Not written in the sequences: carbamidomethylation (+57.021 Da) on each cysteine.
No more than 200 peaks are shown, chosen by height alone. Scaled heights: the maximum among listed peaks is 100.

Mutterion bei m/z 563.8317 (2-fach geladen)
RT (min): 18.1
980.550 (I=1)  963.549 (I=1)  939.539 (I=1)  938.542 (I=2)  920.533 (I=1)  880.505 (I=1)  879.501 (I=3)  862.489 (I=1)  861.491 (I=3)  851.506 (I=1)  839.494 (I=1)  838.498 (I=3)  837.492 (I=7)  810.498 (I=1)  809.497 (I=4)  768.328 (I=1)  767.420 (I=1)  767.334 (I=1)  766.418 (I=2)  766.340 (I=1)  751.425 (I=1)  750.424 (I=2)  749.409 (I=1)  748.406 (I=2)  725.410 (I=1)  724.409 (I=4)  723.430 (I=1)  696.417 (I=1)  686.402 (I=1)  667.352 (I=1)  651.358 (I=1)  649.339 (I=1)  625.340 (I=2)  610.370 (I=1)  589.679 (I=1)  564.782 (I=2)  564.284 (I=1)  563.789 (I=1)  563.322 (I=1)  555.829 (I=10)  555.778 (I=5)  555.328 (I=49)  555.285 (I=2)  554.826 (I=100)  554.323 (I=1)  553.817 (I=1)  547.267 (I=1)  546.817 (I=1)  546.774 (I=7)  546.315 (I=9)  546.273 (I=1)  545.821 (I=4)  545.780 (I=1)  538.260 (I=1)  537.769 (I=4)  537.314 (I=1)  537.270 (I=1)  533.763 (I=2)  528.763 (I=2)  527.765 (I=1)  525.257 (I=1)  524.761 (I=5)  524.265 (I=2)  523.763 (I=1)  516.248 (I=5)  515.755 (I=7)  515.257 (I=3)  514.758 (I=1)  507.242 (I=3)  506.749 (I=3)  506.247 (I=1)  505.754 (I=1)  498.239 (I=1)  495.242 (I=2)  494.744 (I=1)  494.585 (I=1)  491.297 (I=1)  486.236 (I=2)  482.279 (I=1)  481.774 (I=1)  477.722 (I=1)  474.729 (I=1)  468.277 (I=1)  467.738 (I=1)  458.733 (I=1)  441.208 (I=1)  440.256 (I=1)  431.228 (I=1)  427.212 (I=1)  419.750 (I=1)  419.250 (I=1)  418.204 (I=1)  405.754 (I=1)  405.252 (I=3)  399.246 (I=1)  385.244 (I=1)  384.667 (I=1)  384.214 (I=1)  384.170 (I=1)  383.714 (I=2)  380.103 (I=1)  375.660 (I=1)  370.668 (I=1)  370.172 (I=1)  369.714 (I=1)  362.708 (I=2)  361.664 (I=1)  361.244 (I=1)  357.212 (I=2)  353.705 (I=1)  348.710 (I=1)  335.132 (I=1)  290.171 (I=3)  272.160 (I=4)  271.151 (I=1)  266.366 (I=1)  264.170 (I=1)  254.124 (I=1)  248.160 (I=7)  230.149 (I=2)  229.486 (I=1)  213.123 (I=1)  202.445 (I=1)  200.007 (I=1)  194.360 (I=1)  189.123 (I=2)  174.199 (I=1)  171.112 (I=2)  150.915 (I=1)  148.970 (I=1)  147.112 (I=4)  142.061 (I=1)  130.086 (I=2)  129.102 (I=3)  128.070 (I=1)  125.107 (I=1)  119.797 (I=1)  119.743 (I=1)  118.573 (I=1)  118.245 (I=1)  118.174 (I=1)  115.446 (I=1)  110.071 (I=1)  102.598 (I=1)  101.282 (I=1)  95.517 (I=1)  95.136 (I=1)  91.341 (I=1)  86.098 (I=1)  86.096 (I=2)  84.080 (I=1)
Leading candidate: NRK[Acetyl]PEVITK
ID confidence: 0.30
Alternatives: NRKPEVITK[Acetyl] (confidence 0.10); other (confidence 0.60)
The site of the modification is ambiguous.
Explained peaks for the first candidate:
84.080  immonium K-17
86.096  immonium L/I
129.102  y1-18
130.086  y1-17
147.112  y1
230.149  y2-18
248.160  y2
254.124  b2-17
271.151  b2
361.244  y3
383.714  b6^2
384.214  b6^2 isotope
419.750  y7-18^2
440.256  b7^2
481.774  b8-18^2
482.279  b8-18^2 isotope
554.826  precursor-18^2
555.328  precursor-18^2 isotope
555.829  precursor-18^2 2nd isotope
649.339  b5-18
667.352  b5
686.402  y6
748.406  b6-18
749.409  b6-18 isotope
766.418  b6
767.420  b6 isotope
851.506  a7
861.491  b7-18
862.489  b7-18 isotope
879.501  b7
880.505  b7 isotope
980.550  b8

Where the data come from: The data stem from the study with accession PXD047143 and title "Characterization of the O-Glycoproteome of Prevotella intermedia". Sample: Prevotella intermedia ATCC 25611 = DSM 20706. Sample details: strain: ATCC 25611. The digestion used trypsin. Data acquired on Orbitrap Fusion Lumos.